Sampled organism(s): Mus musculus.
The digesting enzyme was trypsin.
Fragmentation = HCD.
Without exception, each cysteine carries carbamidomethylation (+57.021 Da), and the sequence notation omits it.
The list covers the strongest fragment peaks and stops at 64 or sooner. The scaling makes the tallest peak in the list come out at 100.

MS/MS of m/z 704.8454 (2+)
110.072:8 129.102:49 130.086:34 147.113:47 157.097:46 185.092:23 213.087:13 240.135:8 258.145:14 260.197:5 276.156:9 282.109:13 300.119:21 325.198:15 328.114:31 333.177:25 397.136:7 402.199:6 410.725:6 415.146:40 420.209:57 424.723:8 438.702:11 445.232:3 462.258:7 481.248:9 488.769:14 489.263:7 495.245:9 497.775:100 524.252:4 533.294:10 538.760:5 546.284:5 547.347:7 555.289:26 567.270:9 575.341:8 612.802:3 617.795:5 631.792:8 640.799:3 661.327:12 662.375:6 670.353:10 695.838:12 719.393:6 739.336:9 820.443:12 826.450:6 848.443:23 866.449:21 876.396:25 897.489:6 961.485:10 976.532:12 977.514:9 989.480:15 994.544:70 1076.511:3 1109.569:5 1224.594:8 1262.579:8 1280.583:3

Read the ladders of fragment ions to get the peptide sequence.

The precursor, m/z 704.8454 with charge state 2+, has neutral mass 1407.676 Da.

From the C-terminus, the y series, with water plus one proton (19.018) as its origin:
y1 147.113: +128.095 = K
y2 276.156: +129.043 = E
y3 333.177: +57.021 = G
y4 420.209: +87.032 = S
y5 533.294: +113.085 = L/I
y6 670.353: +137.059 = H
y7 826.450: +156.097 = R
y8 897.489: +71.039 = A
y9 994.544: +97.055 = P
y10 1109.569: +115.025 = D
y11 1224.594: +115.025 = D
Gap from the last y ion to MH+: 184.09 = a gap (could be P + S, in either order)

b ions in order from the N-terminus, measured from a proton (1.007):
b2 185.092: +184.085 = a gap (could be P + S, in either order)
b3 300.119: +115.027 = D
b4 415.146: +115.027 = D
b(n) 739.336: +324.190 = unidentified residues
b(n) 876.396: +137.060 = H
b(n) 989.480: +113.084 = L/I
b(n) 1076.511: +87.031 = S
b(n) 1262.579: +186.068 = a gap (could be W, or A + D, or E + G, in either order)
Going from the last b ion to the whole peptide (MH+ minus water): 128.09 = K

Together the steps give {184.085}DDPARHLSGEK, with each open stretch written as its mass. Any L could be I.

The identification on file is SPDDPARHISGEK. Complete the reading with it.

Gap 184.085 -> SP (184.085)
Peptide mass: 1407.674 Da (calculated).

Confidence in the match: 0.99
Explained peaks:
- 110.07: immonium H
- 129.10: y1-H2O
- 130.09: y1-NH3
- 147.11: y1
- 157.10: a2
- 185.09: b2
- 213.09: internal PD
- 258.15: y2-H2O
- 276.16: y2
- 282.11: b3-H2O
- 300.12: b3
- 325.20: internal PAR
- 328.11: internal PDD
- 333.18: y3
- 397.14: b4-H2O
- 402.20: y4-H2O
- 415.15: b4
- 420.21: y4
- 438.70: b8++
- 462.26: internal PARH
- 488.77: y9-H2O++
- 489.26: y9-NH3++
- 495.25: b9++
- 497.78: y9++
- 533.29: y5
- 538.76: b10++
- 546.28: y10-H2O++
- 555.29: y10++
- 567.27: b11++
- 575.34: internal PARHI
- 612.80: y11++
- 631.79: b12++
- 661.33: y12++
- 662.38: internal PARHIS
- 670.35: y6
- 695.84: parent-H2O++
- 739.34: b7
- 826.45: y7
- 876.40: b8
- 897.49: y8
- 961.49: a9
- 976.53: y9-H2O
- 977.51: y9-NH3
- 989.48: b9
- 994.54: y9
- 1076.51: b10
- 1109.57: y10
- 1224.59: y11
- 1262.58: b12